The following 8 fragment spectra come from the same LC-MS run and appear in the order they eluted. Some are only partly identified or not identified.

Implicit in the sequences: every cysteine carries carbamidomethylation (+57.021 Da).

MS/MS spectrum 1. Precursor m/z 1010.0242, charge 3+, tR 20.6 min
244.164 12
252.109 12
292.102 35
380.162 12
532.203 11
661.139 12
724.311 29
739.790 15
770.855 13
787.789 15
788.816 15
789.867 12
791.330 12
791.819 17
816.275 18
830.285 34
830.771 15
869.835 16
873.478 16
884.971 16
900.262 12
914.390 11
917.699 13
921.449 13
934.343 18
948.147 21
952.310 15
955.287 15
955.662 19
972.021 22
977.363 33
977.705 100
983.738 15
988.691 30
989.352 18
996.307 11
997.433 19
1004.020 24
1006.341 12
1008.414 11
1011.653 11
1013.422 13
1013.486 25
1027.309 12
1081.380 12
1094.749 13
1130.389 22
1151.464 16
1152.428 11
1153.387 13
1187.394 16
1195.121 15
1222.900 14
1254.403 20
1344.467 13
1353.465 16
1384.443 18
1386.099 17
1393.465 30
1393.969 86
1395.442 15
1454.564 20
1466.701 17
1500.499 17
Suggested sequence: HNQGDS(ph)DDDVEETHPM(ox)DGNDSDYDPK [fair, 65%]; else HNQGDSDDDVEET(ph)HPM(ox)DGNDSDYDPK [speculative, 25%]
Localization is not certain.
Organism: Homo sapiens
Fragment assignments for the first candidate:
* 244.164 = y(2)
* 252.109 = b(2)
* 380.162 = b(3)
* 724.311 = y(6)
* 830.285 = b(14)^2
* 952.310 = b(16)^2
* 977.363 = precursor-98^3
* 977.705 = precursor-98^3 iso1
* 988.691 = precursor-64^3
* 989.352 = b(18)-98^2
* 1004.020 = precursor-18^3
* 1187.394 = b(21)-18^2
* 1384.443 = b(24)-17^2

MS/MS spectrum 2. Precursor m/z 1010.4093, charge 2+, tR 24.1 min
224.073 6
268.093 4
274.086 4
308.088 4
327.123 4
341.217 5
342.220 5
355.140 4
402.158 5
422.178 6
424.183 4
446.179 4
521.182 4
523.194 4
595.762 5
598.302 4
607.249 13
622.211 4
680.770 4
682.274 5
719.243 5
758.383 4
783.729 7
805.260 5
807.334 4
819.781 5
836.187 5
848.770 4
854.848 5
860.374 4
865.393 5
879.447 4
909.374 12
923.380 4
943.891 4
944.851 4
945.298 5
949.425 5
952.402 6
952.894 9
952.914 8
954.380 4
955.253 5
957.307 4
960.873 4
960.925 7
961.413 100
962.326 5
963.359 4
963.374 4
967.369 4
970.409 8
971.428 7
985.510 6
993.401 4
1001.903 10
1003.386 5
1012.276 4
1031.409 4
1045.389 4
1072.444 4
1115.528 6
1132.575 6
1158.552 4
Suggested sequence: SDEQLSSLDRDS(ph)GQCSR [good, 90%]
Intensity explained: 34% | Cleavages seen: 4 of 16 | Organism: Homo sapiens | Order taken from the database: S1-D2, E3-S6, S7-D9, R10-Q14, C15-R17
Fragment assignments:
* 422.178 = y(3)
* 523.194 = y(8)^2
* 680.770 = y(11)^2
* 860.374 = y(15)-98^2
* 909.374 = y(15)^2
* 961.413 = precursor-98^2
* 1001.903 = precursor-17^2
* 1045.389 = y(8)

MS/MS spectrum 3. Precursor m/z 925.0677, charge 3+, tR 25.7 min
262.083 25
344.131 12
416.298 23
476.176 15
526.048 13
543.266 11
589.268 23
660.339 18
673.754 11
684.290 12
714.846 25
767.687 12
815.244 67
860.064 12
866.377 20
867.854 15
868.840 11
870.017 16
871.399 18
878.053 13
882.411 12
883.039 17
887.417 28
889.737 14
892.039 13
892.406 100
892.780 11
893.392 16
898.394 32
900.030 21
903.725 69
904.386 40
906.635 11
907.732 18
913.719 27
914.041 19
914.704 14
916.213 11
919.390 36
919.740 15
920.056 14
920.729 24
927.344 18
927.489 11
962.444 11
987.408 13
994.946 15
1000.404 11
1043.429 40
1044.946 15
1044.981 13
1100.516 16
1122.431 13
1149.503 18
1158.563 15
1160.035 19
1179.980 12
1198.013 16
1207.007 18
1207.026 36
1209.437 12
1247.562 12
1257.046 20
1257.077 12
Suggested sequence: NM(ox)VDLVNTHHLHS(ph)SSDDEDDRLK [tentative, 40%]; else NM(ox)VDLVNTHHLHSSS(ph)DDEDDRLK [speculative, 30%]; else NM(ox)VDLVNTHHLHSS(ph)SDDEDDRLK [speculative, 20%]
Localization is not certain.
Organism: Homo sapiens
Fragment assignments for the first candidate:
* 262.083 = b(2)
* 344.131 = b(3)-17
* 416.298 = y(3)
* 476.176 = b(4)
* 589.268 = b(5)
* 673.754 = y(11)^2
* 892.406 = precursor-98^3
* 893.392 = b(16)-98^2
* 903.725 = precursor-64^3
* 919.390 = precursor-17^3
* 1043.429 = y(17)^2
* 1100.516 = y(19)-98^2
* 1149.503 = y(19)^2
* 1198.013 = y(20)-18^2
* 1207.026 = y(20)^2
* 1247.562 = y(21)-18^2

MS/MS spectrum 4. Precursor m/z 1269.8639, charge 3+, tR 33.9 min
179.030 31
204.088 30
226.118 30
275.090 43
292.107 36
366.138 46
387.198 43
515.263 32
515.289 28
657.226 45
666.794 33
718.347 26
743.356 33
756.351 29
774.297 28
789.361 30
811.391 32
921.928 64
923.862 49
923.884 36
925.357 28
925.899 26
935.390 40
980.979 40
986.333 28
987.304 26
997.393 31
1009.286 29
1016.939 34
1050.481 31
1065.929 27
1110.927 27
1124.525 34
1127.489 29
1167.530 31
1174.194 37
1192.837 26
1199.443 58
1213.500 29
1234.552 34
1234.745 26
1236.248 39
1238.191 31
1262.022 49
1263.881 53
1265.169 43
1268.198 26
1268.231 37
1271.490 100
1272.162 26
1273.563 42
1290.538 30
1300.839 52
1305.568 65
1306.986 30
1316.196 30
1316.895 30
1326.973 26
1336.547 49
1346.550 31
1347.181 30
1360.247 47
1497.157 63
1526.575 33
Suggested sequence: TAVTATNVSAHGSQANS(ph)PSTPNSAGGYPS(ph)PCYQPDR [speculative, 15%]; else T(ph)AVTATNVSAHGSQANSPSTPNSAGGYPS(ph)PCYQPDR [speculative, 10%]; else TAVTATNVS(ph)AHGSQANSPSTPNSAGGYPS(ph)PCYQPDR [speculative, 10%]; else TAVT(ph)ATNVSAHGSQANSPSTPNSAGGYPS(ph)PCYQPDR [speculative, 5%]
Localization is not certain.
Fragment assignments for the first candidate:
* 387.198 = y(3)
* 515.263 = y(4)
* 774.297 = y(13)^2
* 935.390 = y(7)
* 1016.939 = y(19)-98^2
* 1065.929 = y(19)^2
* 1199.443 = y(9)
* 1263.881 = precursor-18^3

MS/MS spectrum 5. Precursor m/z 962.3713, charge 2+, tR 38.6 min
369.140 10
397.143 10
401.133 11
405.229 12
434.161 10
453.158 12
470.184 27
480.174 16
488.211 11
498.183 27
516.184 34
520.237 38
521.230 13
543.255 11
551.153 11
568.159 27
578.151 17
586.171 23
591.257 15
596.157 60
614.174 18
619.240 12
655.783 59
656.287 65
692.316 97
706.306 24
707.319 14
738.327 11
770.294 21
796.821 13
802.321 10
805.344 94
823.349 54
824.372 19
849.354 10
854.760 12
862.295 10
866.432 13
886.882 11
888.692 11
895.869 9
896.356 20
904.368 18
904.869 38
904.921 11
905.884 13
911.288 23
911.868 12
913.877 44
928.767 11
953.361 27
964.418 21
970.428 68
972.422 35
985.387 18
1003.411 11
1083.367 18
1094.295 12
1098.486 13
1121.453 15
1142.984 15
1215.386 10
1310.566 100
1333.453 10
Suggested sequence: ESS(ph)ETPDQFMTADETR [fair, 65%]; else ES(ph)SETPDQFMTADETR [speculative, 25%]; else ESSET(ph)PDQFMTADETR [speculative, 10%]
Localization is not certain.
Organism: Homo sapiens
Fragment assignments for the first candidate:
* 488.211 = int PDQF
* 516.184 = b(5)-98
* 520.237 = y(4)
* 586.171 = a(5)
* 596.157 = b(5)-18
* 614.174 = b(5)
* 655.783 = y(11)^2
* 656.287 = y(11)^2 iso1
* 692.316 = y(6)
* 706.306 = y(12)^2
* 805.344 = y(7)-18
* 823.349 = y(7)
* 953.361 = precursor-18^2
* 970.428 = y(8)
* 1003.411 = b(9)-98
* 1083.367 = b(9)-18
* 1098.486 = y(9)
* 1215.386 = b(10)-17
* 1310.566 = y(11)
* 1333.453 = b(11)

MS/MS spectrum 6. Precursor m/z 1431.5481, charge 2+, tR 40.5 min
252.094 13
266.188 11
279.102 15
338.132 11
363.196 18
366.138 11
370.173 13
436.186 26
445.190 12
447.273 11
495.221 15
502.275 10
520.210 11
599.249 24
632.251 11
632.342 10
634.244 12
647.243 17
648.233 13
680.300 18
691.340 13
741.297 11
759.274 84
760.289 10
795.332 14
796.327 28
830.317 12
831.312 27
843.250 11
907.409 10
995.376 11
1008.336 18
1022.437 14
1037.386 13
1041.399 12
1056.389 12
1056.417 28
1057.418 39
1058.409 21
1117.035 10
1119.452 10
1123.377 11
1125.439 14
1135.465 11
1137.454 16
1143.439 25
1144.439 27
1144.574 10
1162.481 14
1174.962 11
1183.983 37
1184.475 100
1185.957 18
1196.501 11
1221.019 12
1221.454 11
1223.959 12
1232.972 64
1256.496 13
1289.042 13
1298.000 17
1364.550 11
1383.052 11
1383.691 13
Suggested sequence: GNPEPPVSGEMDDNSLS(ph)PEACYECK [tentative, 50%]; else GNPEPPVSGEMDDNS(ph)LSPEACYECK [speculative, 35%]; else GNPEPPVS(ph)GEMDDNSLSPEACYECK [speculative, 5%]
Localization is not certain.
Organism: Homo sapiens
Fragment assignments for the first candidate:
* 436.186 = y(3)
* 495.221 = b(5)
* 599.249 = y(4)
* 691.340 = b(7)
* 759.274 = y(5)
* 760.289 = y(12)-18^2
* 830.317 = y(6)
* 1037.386 = y(18)-98^2
* 1056.417 = y(8)
* 1125.439 = y(9)-98
* 1135.465 = y(20)-98^2
* 1183.983 = y(21)-98^2
* 1184.475 = y(21)-98^2 iso1
* 1223.959 = y(21)-18^2
* 1232.972 = y(21)^2

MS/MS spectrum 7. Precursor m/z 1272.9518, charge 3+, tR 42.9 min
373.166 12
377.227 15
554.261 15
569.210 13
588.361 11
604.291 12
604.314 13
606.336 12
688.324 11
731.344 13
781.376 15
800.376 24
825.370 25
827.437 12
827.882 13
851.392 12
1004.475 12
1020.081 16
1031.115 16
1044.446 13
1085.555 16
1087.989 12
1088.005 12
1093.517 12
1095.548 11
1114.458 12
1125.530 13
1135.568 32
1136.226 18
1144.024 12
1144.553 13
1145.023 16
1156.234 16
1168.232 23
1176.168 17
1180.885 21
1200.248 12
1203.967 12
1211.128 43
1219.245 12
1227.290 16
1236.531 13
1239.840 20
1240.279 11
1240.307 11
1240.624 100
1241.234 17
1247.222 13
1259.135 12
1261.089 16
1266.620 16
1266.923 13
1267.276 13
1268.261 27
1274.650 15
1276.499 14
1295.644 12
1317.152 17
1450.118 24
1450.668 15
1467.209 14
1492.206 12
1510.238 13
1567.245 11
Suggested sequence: SLDGAAAVDSADRS(ph)PRPTSAPAITQGQVAEGGVLDASAK [tentative, 40%]; else SLDGAAAVDS(ph)ADRSPRPTSAPAITQGQVAEGGVLDASAK [speculative, 5%]
Localization is not certain.
Fragment assignments for the first candidate:
* 373.166 = b(4)
* 604.314 = y(6)
* 800.376 = b(9)
* 825.370 = b(16)^2
* 1144.024 = b(23)^2
* 1211.128 = y(25)^2
* 1240.279 = precursor-98^3
* 1266.923 = precursor-18^3
* 1267.276 = precursor-17^3
* 1492.206 = b(30)-17^2

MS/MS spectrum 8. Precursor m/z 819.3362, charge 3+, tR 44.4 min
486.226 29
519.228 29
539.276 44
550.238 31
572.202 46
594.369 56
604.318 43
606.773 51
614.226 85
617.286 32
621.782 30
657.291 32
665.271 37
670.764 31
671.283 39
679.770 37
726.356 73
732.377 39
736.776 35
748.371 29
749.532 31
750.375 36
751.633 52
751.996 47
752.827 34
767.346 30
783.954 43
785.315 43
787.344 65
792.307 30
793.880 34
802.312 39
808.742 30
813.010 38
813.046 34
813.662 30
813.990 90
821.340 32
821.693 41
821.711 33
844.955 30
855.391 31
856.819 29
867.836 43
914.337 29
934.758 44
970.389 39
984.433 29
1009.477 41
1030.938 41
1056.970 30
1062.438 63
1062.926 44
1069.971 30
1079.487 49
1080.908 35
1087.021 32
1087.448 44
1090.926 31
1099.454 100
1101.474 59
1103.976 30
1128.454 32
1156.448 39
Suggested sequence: SNMSVARS(ph)DDTLDEEDSFVMK [tentative, 50%]; else SNMS(ph)VARSDDTLDEEDSFVMK [speculative, 20%]; else S(ph)NMSVARSDDTLDEEDSFVMK [speculative, 10%]; else SNMSVARSDDT(ph)LDEEDSFVMK [speculative, 5%]
Localization is not certain.
Organism: Homo sapiens
Fragment assignments for the first candidate:
* 519.228 = b(5)
* 550.238 = y(9)^2
* 572.202 = b(10)^2
* 606.773 = y(10)^2
* 614.226 = b(11)-17^2
* 657.291 = y(11)^2
* 670.764 = b(12)-17^2
* 726.356 = y(6)
* 736.776 = b(13)^2
* 792.307 = b(14)-18^2
* 813.662 = precursor-17^3
* 855.391 = y(7)
* 856.819 = b(15)-18^2
* 914.337 = b(16)-18^2
* 984.433 = y(8)
* 1062.438 = y(18)^2
* 1080.908 = b(19)-18^2
* 1099.454 = y(9)

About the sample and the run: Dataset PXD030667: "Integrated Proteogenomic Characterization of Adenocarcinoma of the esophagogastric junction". Sampled organism(s): Homo sapiens. Proteogenomic study of adenocarcinoma of the esophagogastric junction (AEG), profiling the proteome and phosphoproteome of tumor tissues and paired normal adjacent tissues from 103 untreated patients. Tumor versus normal differences and proteomic subtypes of tumors were examined. Protease used: trypsin. These spectra were measured on autoflex.